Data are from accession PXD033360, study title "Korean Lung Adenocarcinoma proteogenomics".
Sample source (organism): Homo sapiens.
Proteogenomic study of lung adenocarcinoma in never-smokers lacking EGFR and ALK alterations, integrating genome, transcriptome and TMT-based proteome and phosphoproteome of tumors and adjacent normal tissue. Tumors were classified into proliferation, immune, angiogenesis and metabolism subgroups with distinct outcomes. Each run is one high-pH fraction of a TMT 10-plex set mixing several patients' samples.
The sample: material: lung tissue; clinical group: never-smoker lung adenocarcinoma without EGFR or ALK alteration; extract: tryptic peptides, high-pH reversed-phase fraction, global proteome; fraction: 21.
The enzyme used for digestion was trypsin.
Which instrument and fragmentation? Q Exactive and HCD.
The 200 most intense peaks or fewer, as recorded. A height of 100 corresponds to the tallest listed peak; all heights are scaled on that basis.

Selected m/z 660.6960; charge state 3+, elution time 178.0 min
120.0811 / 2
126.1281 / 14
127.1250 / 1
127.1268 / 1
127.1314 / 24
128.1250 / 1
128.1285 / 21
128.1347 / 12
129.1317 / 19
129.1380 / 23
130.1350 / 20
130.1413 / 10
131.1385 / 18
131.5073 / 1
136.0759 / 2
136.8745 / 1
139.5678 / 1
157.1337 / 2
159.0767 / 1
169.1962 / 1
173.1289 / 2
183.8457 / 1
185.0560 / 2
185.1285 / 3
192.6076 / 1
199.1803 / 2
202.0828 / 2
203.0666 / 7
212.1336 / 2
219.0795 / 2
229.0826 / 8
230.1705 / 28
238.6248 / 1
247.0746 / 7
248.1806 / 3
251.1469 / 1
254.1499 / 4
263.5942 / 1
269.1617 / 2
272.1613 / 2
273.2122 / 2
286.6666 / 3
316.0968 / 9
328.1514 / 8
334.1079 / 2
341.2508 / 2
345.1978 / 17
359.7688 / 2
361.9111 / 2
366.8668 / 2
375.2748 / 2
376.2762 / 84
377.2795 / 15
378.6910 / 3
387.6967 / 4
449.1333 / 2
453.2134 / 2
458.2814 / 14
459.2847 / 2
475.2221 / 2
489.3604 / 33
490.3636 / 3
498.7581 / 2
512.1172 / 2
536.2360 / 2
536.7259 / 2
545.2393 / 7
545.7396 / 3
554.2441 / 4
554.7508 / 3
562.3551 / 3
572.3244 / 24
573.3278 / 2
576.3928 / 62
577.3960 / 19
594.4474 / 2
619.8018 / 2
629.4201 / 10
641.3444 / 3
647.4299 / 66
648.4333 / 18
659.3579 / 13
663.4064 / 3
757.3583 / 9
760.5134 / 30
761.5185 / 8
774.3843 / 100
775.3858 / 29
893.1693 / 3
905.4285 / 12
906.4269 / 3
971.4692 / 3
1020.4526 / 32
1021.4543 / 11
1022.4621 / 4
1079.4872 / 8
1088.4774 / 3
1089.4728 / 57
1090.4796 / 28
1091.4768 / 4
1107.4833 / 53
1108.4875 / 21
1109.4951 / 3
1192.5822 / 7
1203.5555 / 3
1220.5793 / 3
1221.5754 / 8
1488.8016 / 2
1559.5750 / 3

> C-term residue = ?
The residue is lysine (K).

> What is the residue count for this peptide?
It contains 14 residues.

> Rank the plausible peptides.
[TMT6plex]-DLNSDMDSILASLK[TMT6plex] [99%]

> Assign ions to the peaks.
- 774.38: b5+
- 376.28: y1+
- 647.43: y4+
- 576.39: y3+
- 1089.47: b8-H2O+
- 1107.48: b8+
- 489.36: y2+
- 1020.45: b7+
- 760.51: y5+
- 775.39: b5+ isotope
- 230.17: intact tag
- 1090.48: b8-H2O+ isotope
- 127.13: reporter ion
- 572.32: b3+
- 129.14: reporter ion
- 1108.49: b8+ isotope
- 128.13: reporter ion
- 130.14: reporter ion
- 577.40: y3+ isotope
- 129.13: reporter ion
- 648.43: y4+ isotope
- 131.14: reporter ion
- 345.20: b1+
- 377.28: y1+ isotope
- 458.28: b2+
- 126.13: reporter ion
- 905.43: b6+
- 128.13: reporter ion
- 1021.45: b7+ isotope
- 629.42: y4-H2O+
- 130.14: reporter ion
- 757.36: b5-NH3+
- 316.10: internal SDM-H2O
- 761.52: y5+ isotope
- 1079.49: a8+
- 247.07: internal DM
- 203.07: internal SD
- 254.15: internal LAS-H2O
- 1091.48: b8-H2O+ 2nd isotope
- 1022.46: b7+ 2nd isotope
- 490.36: y2+ isotope
- 906.43: b6+ isotope
- 1220.58: b9+
- 1109.50: b8+ 2nd isotope
- 641.34: b4-H2O+
- 185.13: internal LA
- 219.08: internal DM-CO
- 157.13: internal LA-CO
- 573.33: b3+ isotope
- 459.28: b2+ isotope
- 334.11: internal SDM
- 449.13: internal SDMD
- 272.16: internal LAS
- 185.06: internal SD-H2O
- 202.08: internal NS
- 127.13: reporter ion
- 159.08: internal AS
- 128.13: reporter ion
- 127.13: reporter ion

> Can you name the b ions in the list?
b1, b2, b3, b5, b6, b7, b8 and b9.

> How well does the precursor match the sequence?
Against the calculated m/z of 660.6956, the error is +0.5 ppm.

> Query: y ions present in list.
y1, y2, y3, y4 and y5.

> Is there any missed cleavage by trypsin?
There are none.